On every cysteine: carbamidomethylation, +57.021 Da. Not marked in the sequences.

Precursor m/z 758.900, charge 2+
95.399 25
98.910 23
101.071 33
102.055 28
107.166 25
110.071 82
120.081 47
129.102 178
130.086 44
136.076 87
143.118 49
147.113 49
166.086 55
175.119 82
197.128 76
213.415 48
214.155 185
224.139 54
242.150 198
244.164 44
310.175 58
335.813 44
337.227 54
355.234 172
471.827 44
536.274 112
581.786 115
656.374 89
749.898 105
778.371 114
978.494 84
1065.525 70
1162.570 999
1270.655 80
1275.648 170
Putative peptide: QLLPSSLTSSQAER
ID confidence: highly likely
Molecular formula: C63H109N19O24
Calculated mass: 1515.7893 Da
Intensity explained: 66%
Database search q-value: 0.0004
Organism: Toxoplasma gondii
Stretches of unproven order: Q1-L2, S6-L7, T8-E13
Peak annotations:
a1	101.071
E immonium	102.055
y1	175.119
a2	214.155
b2-H2O	224.139
b2	242.150
b3-H2O	337.227
b3	355.234
y11++	581.786
prec-H2O++	749.898
y7	778.371
y9	978.494
y10	1065.525
y11	1162.570
y12	1275.648

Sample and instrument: Organism of origin: Toxoplasma gondii ME49. Conditions of this sample: strain: ME49; extract: in-gel tryptic digest. For digestion, trypsin was used. Spectra were acquired on Orbitrap Eclipse.